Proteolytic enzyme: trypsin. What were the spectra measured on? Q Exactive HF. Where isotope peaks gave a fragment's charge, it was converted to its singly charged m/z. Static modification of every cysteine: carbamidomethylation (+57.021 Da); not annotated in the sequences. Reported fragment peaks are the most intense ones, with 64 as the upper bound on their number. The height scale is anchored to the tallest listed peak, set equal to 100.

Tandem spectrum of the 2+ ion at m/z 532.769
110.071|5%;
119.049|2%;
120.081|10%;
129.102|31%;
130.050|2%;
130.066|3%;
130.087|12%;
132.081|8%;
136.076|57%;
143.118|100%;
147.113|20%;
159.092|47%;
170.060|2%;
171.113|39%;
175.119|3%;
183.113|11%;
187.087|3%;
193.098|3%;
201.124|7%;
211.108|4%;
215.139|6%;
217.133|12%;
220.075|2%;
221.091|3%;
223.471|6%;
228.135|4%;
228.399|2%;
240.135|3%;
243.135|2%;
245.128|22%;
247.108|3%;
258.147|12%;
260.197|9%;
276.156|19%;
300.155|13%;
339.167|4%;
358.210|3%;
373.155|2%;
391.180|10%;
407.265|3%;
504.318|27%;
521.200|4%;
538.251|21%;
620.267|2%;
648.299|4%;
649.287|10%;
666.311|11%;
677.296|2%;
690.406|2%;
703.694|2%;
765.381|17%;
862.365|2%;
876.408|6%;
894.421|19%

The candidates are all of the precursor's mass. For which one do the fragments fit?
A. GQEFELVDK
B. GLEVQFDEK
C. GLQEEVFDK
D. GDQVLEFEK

The peptide is GLEVQFDEK (B).

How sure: 99%
Interpreted peaks:
y1	147.113
y2	276.156
y3	391.180
y4	538.251
y5	666.311
y6	765.381
y7	894.421
b2	171.113
b3	300.155
y1-18	129.102
y1-17	130.087
y2-18	258.147
y5-18	648.299
y5-17	649.287
y7-18	876.408
a2	143.118
internal-LE-28	215.139
internal-VQ	228.135
internal-LE	243.135
imm F	120.081